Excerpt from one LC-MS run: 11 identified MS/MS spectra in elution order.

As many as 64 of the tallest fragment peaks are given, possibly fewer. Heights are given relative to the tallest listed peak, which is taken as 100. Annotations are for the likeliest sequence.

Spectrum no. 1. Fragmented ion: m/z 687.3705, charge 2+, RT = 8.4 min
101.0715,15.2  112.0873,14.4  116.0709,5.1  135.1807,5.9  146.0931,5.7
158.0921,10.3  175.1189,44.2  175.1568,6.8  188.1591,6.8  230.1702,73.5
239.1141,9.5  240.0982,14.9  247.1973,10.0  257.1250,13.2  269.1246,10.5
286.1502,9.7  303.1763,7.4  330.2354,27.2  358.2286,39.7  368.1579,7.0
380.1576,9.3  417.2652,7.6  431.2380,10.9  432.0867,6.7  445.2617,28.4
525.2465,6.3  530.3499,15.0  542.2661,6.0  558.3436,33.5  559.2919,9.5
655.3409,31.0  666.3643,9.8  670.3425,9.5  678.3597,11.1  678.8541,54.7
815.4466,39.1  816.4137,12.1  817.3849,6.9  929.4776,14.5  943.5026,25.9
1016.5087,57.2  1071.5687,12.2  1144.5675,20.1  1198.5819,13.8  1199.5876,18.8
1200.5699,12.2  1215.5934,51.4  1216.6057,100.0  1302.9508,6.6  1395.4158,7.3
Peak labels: 175.1189 = y1; 303.1763 = y2; 431.2380 = y3; 559.2919 = y4; 929.4776 = y7; 1016.5087 = y8; 358.2286 = b1; 445.2617 = b2; 558.3436 = b3; 815.4466 = b5; 943.5026 = b6; 1071.5687 = b7; 158.0921 = y1-NH3; 286.1502 = y2-NH3; 542.2661 = y4-NH3; 330.2354 = a1; 417.2652 = a2; 530.3499 = a3; 678.3597 = p-H2O++; 678.8541 = p-NH3++; 257.1250 = QQ internal; 101.0715 = imm Q; 112.0873 = imm R-NH3; 230.1702 = tag ion
Leading candidate: [TMT6plex]-QSLEQQQQR (0.99)
Modifications: a TMT 6/10/11-plex tag on the N-terminus
Precursor error: +0.2 ppm
Bonds covered: 7 of 8
Protein: Zinc finger protein 609 (ZNF609, A0A8V0ZWE7)
Residues: 1014-1022

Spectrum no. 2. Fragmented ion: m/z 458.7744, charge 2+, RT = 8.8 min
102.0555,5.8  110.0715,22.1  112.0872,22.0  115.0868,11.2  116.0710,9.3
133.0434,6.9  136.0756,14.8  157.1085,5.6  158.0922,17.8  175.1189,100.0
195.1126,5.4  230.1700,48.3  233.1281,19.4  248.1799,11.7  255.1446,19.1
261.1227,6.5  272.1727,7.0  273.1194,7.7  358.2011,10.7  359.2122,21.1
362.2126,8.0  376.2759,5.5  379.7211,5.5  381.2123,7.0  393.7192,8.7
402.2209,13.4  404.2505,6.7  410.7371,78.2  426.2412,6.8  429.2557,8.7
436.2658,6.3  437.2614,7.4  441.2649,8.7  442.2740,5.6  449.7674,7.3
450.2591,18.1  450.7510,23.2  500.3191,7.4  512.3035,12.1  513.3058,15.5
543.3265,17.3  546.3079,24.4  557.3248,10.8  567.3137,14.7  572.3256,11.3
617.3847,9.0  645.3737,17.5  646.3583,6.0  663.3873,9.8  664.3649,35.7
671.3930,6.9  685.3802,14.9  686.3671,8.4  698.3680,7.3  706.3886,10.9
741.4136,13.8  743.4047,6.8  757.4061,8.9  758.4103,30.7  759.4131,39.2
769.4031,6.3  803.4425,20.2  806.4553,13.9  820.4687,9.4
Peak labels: 175.1189 = y1; 272.1727 = y2; 442.2740 = y4; 543.3265 = y5; 546.3079 = b4; 645.3737 = b5; 157.1085 = y1-H2O; 158.0922 = y1-NH3; 255.1446 = y2-NH3; 617.3847 = a5; 449.7674 = p-H2O++; 450.2591 = p-NH3++; 112.0872 = imm R-NH3; 230.1700 = tag ion
Leading candidate: [TMT6plex]-SGTAVPR (0.98)
Modifications: a TMT 6/10/11-plex tag on the N-terminus
Precursor error: +0.2 ppm
Bonds covered: 5 of 6
Protein: Phosphatidylinositol-4-phosphate 5-kinase type 1 alpha (PIP5K1A, A0A8V1ALV9)
Residues: 461-467

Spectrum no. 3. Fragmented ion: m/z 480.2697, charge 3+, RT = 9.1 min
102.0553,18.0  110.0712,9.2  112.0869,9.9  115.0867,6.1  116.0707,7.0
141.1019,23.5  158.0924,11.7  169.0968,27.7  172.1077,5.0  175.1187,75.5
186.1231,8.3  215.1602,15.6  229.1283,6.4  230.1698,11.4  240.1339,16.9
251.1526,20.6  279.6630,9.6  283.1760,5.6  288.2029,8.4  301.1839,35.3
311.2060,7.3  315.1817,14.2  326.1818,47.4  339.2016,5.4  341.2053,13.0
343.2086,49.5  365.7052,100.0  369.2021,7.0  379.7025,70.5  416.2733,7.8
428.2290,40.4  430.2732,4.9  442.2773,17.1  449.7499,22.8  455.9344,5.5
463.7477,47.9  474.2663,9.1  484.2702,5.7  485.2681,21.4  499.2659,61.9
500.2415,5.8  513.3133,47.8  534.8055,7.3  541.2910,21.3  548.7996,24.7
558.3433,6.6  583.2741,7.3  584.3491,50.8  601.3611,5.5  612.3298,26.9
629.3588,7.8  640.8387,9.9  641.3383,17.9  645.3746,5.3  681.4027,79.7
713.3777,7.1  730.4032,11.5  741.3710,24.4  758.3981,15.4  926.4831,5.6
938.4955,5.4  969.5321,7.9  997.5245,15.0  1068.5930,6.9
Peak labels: 175.1187 = y1; 343.2086 = y3; 172.1077 = y3++; 442.2773 = y4; 513.3133 = y5; 584.3491 = y6; 681.4027 = y7; 341.2053 = y7++; 938.4955 = y10; 251.1526 = b2++; 279.6630 = b3++; 629.3588 = b4; 315.1817 = b4++; 758.3981 = b5; 379.7025 = b5++; 428.2290 = b6++; 926.4831 = b7; 463.7477 = b7++; 997.5245 = b8; 499.2659 = b8++; 548.7996 = b9++; 158.0924 = y1-NH3; 229.1283 = y2-NH3; 326.1818 = y3-NH3; 484.2702 = b2-NH3; 541.2910 = b3-NH3; 612.3298 = b4-NH3; 741.3710 = b5-NH3; 601.3611 = a4; 730.4032 = a5; 969.5321 = a8; 474.2663 = p-H2O+++; 141.1019 = PA-CO internal; 169.0968 = PA internal; 240.1339 = PAA internal; 339.2016 = PAAV internal; 102.0553 = imm E; 112.0869 = imm R-NH3; 230.1698 = tag ion
Leading candidate: [TMT6plex]-RDGAEPAAVPAR (0.99)
Modifications: a TMT 6/10/11-plex tag on the N-terminus
Precursor error: -1.3 ppm
Bonds covered: 9 of 11
Protein: Smoothelin (SMTN, A0A8V0ZU10)
Residues: 141-152

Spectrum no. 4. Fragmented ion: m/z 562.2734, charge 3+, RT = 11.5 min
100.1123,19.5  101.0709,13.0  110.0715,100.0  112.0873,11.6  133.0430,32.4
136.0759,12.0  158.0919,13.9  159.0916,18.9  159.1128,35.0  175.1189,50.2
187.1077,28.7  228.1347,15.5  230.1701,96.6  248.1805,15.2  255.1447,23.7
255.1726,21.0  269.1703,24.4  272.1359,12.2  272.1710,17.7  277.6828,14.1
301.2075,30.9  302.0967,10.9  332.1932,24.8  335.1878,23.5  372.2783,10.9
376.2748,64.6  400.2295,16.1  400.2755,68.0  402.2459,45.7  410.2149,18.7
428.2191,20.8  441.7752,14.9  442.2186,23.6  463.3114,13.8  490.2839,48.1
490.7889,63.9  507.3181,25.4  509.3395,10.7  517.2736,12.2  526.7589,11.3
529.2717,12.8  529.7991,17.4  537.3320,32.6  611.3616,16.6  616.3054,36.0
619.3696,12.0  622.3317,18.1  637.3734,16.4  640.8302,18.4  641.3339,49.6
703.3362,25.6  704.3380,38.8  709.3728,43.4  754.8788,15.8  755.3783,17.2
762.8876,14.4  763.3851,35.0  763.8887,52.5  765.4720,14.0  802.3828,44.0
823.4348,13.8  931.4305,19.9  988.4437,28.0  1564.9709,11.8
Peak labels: 175.1189 = y1; 272.1710 = y2; 400.2295 = y3; 529.2717 = y4; 616.3054 = y5; 802.3828 = y6; 931.4305 = y7; 988.4437 = y8; 301.2075 = b1; 400.2755 = b2; 537.3320 = b3; 269.1703 = b3++; 442.2186 = b6++; 158.0919 = y1-NH3; 255.1447 = y2-NH3; 372.2783 = a2; 509.3395 = a3; 101.0709 = imm Q; 110.0715 = imm H; 112.0873 = imm R-NH3; 133.0430 = imm C(cam); 159.0916 = imm W; 230.1701 = tag ion
Leading candidate: [TMT6plex]-AVHC[Carbamidomethyl]GEWSEQPR (0.99)
Modifications: a TMT 6/10/11-plex tag on the N-terminus and carbamidomethylation on C4
Precursor error: -0.4 ppm
Bonds covered: 11 of 11
Protein: Round spermatid basic protein 1 like (RSBN1L, A0A8V0Y5U2)
Residues: 589-600

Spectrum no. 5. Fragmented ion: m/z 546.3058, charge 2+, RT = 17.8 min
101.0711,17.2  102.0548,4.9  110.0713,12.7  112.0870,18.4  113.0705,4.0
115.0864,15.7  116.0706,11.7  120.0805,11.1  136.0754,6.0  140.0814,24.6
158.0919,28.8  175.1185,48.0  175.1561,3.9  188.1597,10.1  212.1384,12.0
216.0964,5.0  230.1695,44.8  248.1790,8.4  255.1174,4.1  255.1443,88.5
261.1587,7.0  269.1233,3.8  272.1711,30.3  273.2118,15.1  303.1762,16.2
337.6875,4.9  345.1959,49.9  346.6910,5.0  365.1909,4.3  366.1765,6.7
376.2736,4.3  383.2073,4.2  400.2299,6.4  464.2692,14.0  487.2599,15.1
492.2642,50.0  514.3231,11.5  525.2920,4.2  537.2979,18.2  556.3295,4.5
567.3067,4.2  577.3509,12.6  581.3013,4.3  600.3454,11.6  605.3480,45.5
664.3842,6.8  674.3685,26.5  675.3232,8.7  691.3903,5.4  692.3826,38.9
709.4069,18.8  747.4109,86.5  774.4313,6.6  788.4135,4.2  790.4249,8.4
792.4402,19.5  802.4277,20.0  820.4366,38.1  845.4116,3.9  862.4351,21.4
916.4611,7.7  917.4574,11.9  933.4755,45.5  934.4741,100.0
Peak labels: 175.1185 = y1; 272.1711 = y2; 400.2299 = y3; 487.2599 = y4; 600.3454 = y5; 747.4109 = y6; 345.1959 = b1; 492.2642 = b2; 605.3480 = b3; 692.3826 = b4; 820.4366 = b5; 158.0919 = y1-NH3; 255.1443 = y2-NH3; 674.3685 = b4-H2O; 802.4277 = b5-H2O; 464.2692 = a2; 577.3509 = a3; 664.3842 = a4; 792.4402 = a5; 537.2979 = p-H2O++; 216.0964 = SQ internal; 261.1587 = FL internal; 101.0711 = imm Q; 112.0870 = imm R-NH3; 120.0805 = imm F; 230.1695 = tag ion
Leading candidate: [TMT6plex]-DFLSQPR (0.99)
Modifications: a TMT 6/10/11-plex tag on the N-terminus
Precursor error: -0.3 ppm
Bonds covered: 6 of 6

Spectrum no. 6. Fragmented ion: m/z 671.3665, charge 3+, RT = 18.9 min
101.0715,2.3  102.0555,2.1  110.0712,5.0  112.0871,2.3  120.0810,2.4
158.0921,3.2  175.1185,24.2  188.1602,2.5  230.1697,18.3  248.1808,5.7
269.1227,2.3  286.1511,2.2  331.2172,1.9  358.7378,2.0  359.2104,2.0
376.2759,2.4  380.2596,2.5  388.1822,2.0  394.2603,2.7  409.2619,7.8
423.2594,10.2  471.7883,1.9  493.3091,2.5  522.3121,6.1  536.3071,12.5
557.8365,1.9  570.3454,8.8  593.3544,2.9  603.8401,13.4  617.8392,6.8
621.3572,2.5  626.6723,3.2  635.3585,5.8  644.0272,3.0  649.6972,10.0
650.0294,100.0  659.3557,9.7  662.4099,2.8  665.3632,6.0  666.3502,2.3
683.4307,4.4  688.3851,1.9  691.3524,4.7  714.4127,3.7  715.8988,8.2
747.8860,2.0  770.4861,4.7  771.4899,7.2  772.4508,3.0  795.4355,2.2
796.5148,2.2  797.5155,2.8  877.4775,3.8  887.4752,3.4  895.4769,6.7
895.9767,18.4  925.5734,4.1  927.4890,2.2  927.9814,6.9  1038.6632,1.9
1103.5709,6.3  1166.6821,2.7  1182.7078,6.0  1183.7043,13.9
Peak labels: 175.1185 = y1; 359.2104 = b1; 358.7378 = b2++; 423.2594 = b3++; 471.7883 = b4++; 536.3071 = b5++; 617.8392 = b6++; 691.3524 = b7++; 158.0921 = y1-NH3; 286.1511 = y2-H2O; 388.1822 = y3-NH3; 714.4127 = y6-CH4SO; 877.4775 = y7-CH4SO; 1103.5709 = y9-CH4SO; 795.4355 = b9-H2O++; 331.2172 = a1; 650.0294 = p-CH4SO+++; 665.3632 = p-H2O+++; 102.0555 = imm E; 112.0871 = imm R-NH3; 230.1697 = tag ion
Leading candidate: [TMT6plex]-EK[TMT6plex]EPEYM[Oxidation]LITER (0.99)
Modifications: a TMT 6/10/11-plex tag on the N-terminus, a TMT 6/10/11-plex tag on K2 and oxidation on M7
Precursor error: +3.7 ppm
Bonds covered: 8 of 11

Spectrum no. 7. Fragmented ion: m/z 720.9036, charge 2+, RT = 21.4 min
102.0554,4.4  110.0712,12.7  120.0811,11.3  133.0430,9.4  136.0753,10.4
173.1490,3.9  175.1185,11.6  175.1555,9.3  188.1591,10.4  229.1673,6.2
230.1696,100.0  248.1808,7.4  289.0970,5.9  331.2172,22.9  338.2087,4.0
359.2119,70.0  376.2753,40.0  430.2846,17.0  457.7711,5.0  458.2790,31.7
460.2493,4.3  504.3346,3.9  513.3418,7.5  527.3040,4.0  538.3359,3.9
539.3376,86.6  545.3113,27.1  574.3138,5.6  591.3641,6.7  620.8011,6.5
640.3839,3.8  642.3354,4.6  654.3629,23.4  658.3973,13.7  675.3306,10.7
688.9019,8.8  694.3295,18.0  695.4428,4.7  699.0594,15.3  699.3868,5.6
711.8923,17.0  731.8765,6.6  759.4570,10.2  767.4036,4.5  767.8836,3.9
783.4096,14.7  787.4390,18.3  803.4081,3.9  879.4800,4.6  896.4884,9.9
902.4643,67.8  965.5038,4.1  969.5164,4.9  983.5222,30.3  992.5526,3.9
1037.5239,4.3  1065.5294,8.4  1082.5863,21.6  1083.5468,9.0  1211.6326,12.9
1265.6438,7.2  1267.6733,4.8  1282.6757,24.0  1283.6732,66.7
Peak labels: 376.2753 = y1; 539.3376 = y2; 654.3629 = y3; 783.4096 = y4; 896.4884 = y5; 983.5222 = y6; 1082.5863 = y7; 359.2119 = b1; 458.2790 = b2; 545.3113 = b3; 658.3973 = b4; 787.4390 = b5; 902.4643 = b6; 1065.5294 = b7; 965.5038 = y6-H2O; 527.3040 = b3-H2O; 640.3839 = b4-H2O; 331.2172 = a1; 430.2846 = a2; 711.8923 = p-H2O++; 102.0554 = imm E; 136.0753 = imm Y; 230.1696 = tag ion
Leading candidate: [TMT6plex]-EVSLEDYK[TMT6plex] (0.99)
Modifications: a TMT 6/10/11-plex tag on the N-terminus and a TMT 6/10/11-plex tag on K8
Precursor error: +0.9 ppm
Bonds covered: 7 of 7
Protein: CDKN1A interacting zinc finger protein 1 (CIZ1, A0A8V1AJK6)
Residues: 474-481

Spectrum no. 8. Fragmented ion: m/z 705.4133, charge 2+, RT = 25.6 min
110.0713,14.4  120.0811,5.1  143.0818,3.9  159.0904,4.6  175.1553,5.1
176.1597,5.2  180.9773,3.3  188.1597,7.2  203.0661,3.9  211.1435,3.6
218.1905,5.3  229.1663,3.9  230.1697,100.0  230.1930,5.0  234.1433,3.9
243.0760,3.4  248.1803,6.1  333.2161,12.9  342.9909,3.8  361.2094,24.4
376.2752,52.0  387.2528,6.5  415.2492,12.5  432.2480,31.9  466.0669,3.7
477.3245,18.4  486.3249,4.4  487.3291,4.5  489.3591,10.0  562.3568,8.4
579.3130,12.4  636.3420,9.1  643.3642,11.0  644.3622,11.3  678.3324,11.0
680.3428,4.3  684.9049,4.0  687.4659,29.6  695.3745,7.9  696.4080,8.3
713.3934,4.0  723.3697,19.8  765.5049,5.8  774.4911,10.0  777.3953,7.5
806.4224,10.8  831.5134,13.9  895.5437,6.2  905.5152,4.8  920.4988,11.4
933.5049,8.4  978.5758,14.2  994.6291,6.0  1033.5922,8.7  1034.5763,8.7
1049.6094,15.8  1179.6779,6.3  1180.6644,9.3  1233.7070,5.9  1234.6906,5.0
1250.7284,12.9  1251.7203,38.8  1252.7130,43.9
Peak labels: 376.2752 = y1; 477.3245 = y2; 687.4659 = y4; 774.4911 = y5; 831.5134 = y6; 978.5758 = y7; 1049.6094 = y8; 361.2094 = b1; 432.2480 = b2; 579.3130 = b3; 636.3420 = b4; 723.3697 = b5; 933.5049 = b7; 333.2161 = a1; 695.3745 = a5; 905.5152 = a7; 696.4080 = p-H2O++; 120.0811 = imm F; 230.1697 = tag ion
Leading candidate: [TMT6plex]-MAFGSPITK[TMT6plex] (0.99)
Modifications: a TMT 6/10/11-plex tag on the N-terminus and a TMT 6/10/11-plex tag on K9
Precursor error: -2.4 ppm
Bonds covered: 7 of 8
Protein: Short-chain specific acyl-CoA dehydrogenase, mitochondrial (ACADS, Q5ZL56)
Residues: 302-310

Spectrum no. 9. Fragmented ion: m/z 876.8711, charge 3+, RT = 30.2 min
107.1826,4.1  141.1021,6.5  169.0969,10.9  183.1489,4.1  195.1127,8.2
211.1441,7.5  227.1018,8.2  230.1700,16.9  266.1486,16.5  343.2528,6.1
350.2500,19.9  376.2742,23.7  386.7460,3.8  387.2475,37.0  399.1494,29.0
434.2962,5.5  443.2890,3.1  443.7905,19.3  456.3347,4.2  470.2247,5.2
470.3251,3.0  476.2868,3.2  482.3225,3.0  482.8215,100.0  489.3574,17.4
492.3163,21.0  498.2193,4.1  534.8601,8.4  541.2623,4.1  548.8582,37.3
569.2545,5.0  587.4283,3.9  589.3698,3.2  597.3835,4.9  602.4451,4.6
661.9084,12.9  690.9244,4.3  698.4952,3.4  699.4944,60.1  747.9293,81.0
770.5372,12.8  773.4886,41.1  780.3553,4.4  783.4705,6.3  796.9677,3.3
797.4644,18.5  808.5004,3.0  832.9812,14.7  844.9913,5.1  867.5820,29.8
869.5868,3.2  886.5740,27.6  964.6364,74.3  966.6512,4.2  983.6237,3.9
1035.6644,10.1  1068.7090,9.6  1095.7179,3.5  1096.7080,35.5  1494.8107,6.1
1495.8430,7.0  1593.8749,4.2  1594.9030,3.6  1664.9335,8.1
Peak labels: 376.2742 = y1; 489.3574 = y2; 602.4451 = y3; 699.4944 = y4; 350.2500 = y4++; 770.5372 = y5; 867.5820 = y6; 434.2962 = y6++; 964.6364 = y7; 482.8215 = y7++; 1035.6644 = y8; 587.4283 = b1; 773.4886 = b3; 387.2475 = b3++; 886.5740 = b4; 443.7905 = b4++; 983.6237 = b5; 492.3163 = b5++; 1096.7080 = b6; 548.8582 = b6++; 597.3835 = b7++; 661.9084 = b8++; 747.9293 = b10++; 797.4644 = b11++; 832.9812 = b12++; 1068.7090 = a6; 141.1021 = AP-CO internal; 169.0969 = AP internal; 183.1489 = IP-CO internal; 195.1127 = PP internal; 211.1441 = IP internal; 227.1018 = PE internal; 266.1486 = APP internal; 399.1494 = PEGD internal; 476.2868 = PPAPL internal; 498.2193 = PEGDV internal; 569.2545 = PEGDVA internal; 589.3698 = PPAPLL internal; 230.1700 = tag ion
Leading candidate: [TMT6plex]-K[TMT6plex]ADIPLPEGDVAPPAPLLK[TMT6plex] (0.99)
Modifications: a TMT 6/10/11-plex tag on the N-terminus, a TMT 6/10/11-plex tag on K1 and a TMT 6/10/11-plex tag on K19
Precursor error: +1.7 ppm
Bonds covered: 16 of 18

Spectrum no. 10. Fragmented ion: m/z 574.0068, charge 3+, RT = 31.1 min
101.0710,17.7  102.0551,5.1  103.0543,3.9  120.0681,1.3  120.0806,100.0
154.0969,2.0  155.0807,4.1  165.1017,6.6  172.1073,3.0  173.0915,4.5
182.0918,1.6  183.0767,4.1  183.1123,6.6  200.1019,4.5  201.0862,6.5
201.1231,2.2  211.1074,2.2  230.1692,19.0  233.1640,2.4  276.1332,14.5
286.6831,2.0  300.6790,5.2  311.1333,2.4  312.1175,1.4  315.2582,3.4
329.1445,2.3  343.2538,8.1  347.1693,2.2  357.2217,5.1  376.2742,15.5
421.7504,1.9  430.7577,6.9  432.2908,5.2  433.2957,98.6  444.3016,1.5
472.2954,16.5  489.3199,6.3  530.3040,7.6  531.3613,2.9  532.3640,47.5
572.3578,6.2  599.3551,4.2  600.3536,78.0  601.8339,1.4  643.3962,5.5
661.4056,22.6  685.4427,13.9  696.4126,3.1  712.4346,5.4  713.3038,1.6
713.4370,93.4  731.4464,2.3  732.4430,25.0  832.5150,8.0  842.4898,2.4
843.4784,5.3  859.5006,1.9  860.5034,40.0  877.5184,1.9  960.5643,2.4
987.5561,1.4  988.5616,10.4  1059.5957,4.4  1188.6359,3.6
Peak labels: 376.2742 = y1; 433.2957 = y2; 532.3640 = y3; 661.4056 = y4; 732.4430 = y5; 430.7577 = y6++; 343.2538 = b1; 472.2954 = b2; 600.3536 = b3; 713.4370 = b4; 860.5034 = b5; 988.5616 = b6; 1059.5957 = b7; 1188.6359 = b8; 643.3962 = y4-H2O; 421.7504 = y6-H2O++; 696.4126 = b4-NH3; 842.4898 = b5-H2O; 843.4784 = b5-NH3; 315.2582 = a1; 444.3016 = a2; 572.3578 = a3; 685.4427 = a4; 832.5150 = a5; 960.5643 = a6; 172.1073 = QA-CO internal; 173.0915 = AE-CO internal; 183.0767 = AE-H2O internal; 200.1019 = QA internal; 201.0862 = AE internal; 276.1332 = FQ internal; 311.1333 = QAE-H2O internal; 329.1445 = QAE internal; 347.1693 = FQA internal; 101.0710 = imm Q; 102.0551 = imm E; 120.0806 = imm F; 230.1692 = tag ion
Leading candidate: [TMT6plex]-LEQLFQAEVGK[TMT6plex] (0.99)
Modifications: a TMT 6/10/11-plex tag on the N-terminus and a TMT 6/10/11-plex tag on K11
Precursor error: +0.8 ppm
Bonds covered: 10 of 10
Protein: Desmoplakin spectrin-like domain-containing protein (LOC107050955, A0A8V0Y0I0)
Residues: 569-579

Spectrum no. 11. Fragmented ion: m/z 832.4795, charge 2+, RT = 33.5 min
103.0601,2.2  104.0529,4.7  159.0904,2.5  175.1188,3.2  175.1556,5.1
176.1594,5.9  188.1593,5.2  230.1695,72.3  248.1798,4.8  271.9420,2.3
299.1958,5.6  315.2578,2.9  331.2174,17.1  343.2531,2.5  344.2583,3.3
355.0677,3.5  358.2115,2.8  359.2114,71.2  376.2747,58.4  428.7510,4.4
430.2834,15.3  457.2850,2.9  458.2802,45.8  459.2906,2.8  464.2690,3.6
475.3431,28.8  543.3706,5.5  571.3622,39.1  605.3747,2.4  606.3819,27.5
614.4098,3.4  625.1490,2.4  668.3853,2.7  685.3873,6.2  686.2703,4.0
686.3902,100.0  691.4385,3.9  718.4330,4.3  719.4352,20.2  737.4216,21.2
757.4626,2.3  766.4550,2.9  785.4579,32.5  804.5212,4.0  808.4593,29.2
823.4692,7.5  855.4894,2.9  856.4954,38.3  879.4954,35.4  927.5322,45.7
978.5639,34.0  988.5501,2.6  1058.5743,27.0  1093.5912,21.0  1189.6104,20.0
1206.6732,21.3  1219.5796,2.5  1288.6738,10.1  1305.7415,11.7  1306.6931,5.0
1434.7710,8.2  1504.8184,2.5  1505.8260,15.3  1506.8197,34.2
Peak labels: 376.2747 = y1; 475.3431 = y2; 606.3819 = y3; 737.4216 = y4; 808.4593 = y5; 879.4954 = y6; 978.5639 = y7; 1093.5912 = y8; 1206.6732 = y9; 1305.7415 = y10; 359.2114 = b1; 458.2802 = b2; 571.3622 = b3; 686.3902 = b4; 785.4579 = b5; 856.4954 = b6; 927.5322 = b7; 1058.5743 = b8; 1189.6104 = b9; 1288.6738 = b10; 668.3853 = b4-H2O; 331.2174 = a1; 430.2834 = a2; 543.3706 = a3; 757.4626 = a5; 823.4692 = p-H2O++; 104.0529 = imm M; 230.1695 = tag ion
Leading candidate: [TMT6plex]-EVLDVAAMMVK[TMT6plex] (0.99)
Modifications: a TMT 6/10/11-plex tag on the N-terminus and a TMT 6/10/11-plex tag on K11
Precursor error: -0.6 ppm
Bonds covered: 10 of 10
Protein: Methionine aminopeptidase 1 (METAP1, Q5ZIM5)
Residues: 148-158

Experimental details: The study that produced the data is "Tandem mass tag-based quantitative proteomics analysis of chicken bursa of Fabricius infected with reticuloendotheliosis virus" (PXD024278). Organism(s): Gallus gallus. The study examines how reticuloendotheliosis virus infection changes the proteome of the chicken bursa of Fabricius over time. Uninfected control chickens were compared with chickens 7, 14, 21 and 28 days after intraperitoneal infection, three chickens per group, using TMT labelling with all groups pooled in each multiplexed set. Bursa ground in liquid nitrogen, TCA/acetone precipitation, SDS lysis, trypsin digestion, TMT labelling and pooling, high-pH reversed-phase fractionation into 6 fractions; nanoLC (EASY-nLC 1000) Q Exactive Plus DDA. Recorded for this sample: strain: specific-pathogen-free chicken; material: bursa of Fabricius; fraction: 5. Digestion protease: trypsin. Mass spectrometer: Q Exactive Plus. Fragmentation method: HCD.